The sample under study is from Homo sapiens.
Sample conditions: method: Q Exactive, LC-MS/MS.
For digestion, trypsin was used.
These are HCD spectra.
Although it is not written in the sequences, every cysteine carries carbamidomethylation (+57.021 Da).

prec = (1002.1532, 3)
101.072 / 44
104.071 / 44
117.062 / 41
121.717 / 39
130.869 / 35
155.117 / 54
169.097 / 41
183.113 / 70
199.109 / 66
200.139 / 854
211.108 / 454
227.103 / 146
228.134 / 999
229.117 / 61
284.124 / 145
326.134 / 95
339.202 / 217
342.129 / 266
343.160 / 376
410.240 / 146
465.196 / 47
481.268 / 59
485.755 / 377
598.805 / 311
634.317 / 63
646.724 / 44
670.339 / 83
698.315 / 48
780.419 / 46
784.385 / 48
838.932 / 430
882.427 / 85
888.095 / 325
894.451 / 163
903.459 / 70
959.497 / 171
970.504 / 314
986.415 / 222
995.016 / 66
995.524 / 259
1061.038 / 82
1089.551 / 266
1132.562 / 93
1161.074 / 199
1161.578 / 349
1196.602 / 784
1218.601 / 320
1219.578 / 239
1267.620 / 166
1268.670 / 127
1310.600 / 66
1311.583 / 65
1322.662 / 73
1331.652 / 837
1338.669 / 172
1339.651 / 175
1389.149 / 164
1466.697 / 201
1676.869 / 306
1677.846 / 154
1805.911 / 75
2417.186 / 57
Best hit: NLDPENGSGMALQ[Deamidated]PLQAAPEPGAQGQREK
Match confidence: 0.90
Calculated monoisotopic mass: 3003.4356 Da; Bonds covered: 13 of 28; Protein's organism: Homo sapiens; Residues whose order the peaks leave open: N1-L2, P4-E5, G7-S8, A11-L12, P14-Q16, P19-E20, P21-K29
Annotated peaks:
101.072 / 44 <Q immonium>
104.071 / 44 <?>
117.062 / 41 <?>
121.717 / 39 <?>
130.869 / 35 <?>
155.117 / 54 <?>
169.097 / 41 <AP internal>
183.113 / 70 <?>
199.109 / 66 <PE-28 internal>
200.139 / 854 <a2>
211.108 / 454 <b2-17>
227.103 / 146 <PE internal>
228.134 / 999 <b2>
229.117 / 61 <LD internal>
284.124 / 145 <EPG internal>
326.134 / 95 <b3-17>
339.202 / 217 <PLQ internal>
342.129 / 266 <DPE internal>
343.160 / 376 <b3>
410.240 / 146 <PLQA internal>
465.196 / 47 <?>
481.268 / 59 <?>
485.755 / 377 <y9^2>
598.805 / 311 <y11^2>
634.317 / 63 <y12^2>
646.724 / 44 <?>
670.339 / 83 <?>
698.315 / 48 <?>
780.419 / 46 <?>
784.385 / 48 <?>
838.932 / 430 <y16^2>
882.427 / 85 <?>
888.095 / 325 <y26^3>
894.451 / 163 <y17-18^2>
903.459 / 70 <y17^2>
959.497 / 171 <?>
970.504 / 314 <y9>
986.415 / 222 <?>
995.016 / 66 <?>
995.524 / 259 <y19^2>
1061.038 / 82 <y20^2>
1089.551 / 266 <y21^2>
1132.562 / 93 <?>
1161.074 / 199 <?>
1161.578 / 349 <y23^2>
1196.602 / 784 <y11>
1218.601 / 320 <y24^2>
1219.578 / 239 <?>
1267.620 / 166 <y12>
1268.670 / 127 <?>
1310.600 / 66 <?>
1311.583 / 65 <?>
1322.662 / 73 <?>
1331.652 / 837 <y26^2>
1338.669 / 172 <y13>
1339.651 / 175 <?>
1389.149 / 164 <y27^2>
1466.697 / 201 <?>
1676.869 / 306 <y16>
1677.846 / 154 <?>
1805.911 / 75 <y17>
2417.186 / 57 <?>